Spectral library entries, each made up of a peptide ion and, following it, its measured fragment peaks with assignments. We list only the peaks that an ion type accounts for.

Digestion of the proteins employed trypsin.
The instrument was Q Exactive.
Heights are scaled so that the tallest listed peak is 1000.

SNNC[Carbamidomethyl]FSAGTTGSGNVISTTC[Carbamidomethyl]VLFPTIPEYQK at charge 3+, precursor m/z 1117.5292
232.112|38 "internal C[Carbamidomethyl]V-28"; 257.161|34 "y2-18"; 258.145|51 "y2-17"; 260.106|56 "internal C[Carbamidomethyl]V"; 262.086|31 "internal TC[Carbamidomethyl]"
275.081|31 "internal NC[Carbamidomethyl]"; 275.171|58 "y2"; 292.129|28 "internal YQ"; 294.181|53 "internal PTI-18"; 312.192|24 "internal PTI"
316.125|45 "b3"; 361.154|32 "internal TC[Carbamidomethyl]V"; 373.190|41 "internal C[Carbamidomethyl]VL"; 390.166|62 "internal PEY"; 438.235|107 "y3"
474.238|21 "internal TC[Carbamidomethyl]VL"; 476.156|60 "b4"; 518.224|97 "internal PEYQ"; 567.276|13 "y4"; 606.198|13 "b5-17"
623.224|58 "b5"; 646.321|44 "y5-18"; 664.330|1000 "y5"; 710.257|29 "b6"; 763.283|24 "b7-18"
764.266|34 "b7-17"; 777.414|76 "y6"; 781.294|41 "b7"; 878.462|60 "y7"; 921.350|12 "b9-18"
939.361|22 "b9"; 957.504|29 "y8-18"; 975.515|633 "y8"; 1022.399|24 "b10-18"; 1040.410|27 "b10"
1122.583|281 "y9"; 1235.667|110 "y10"; 1334.738|39 "y11"; 1355.524|30 "b14"; 1436.585|26 "b15-18"
1454.597|59 "b15"; 1494.761|29 "y12"; 1549.665|22 "b16-18"; 1550.663|30 "b16-17"; 1567.684|51 "b16"
1783.893|27 "y15"
Match confidence: almost certain, 99%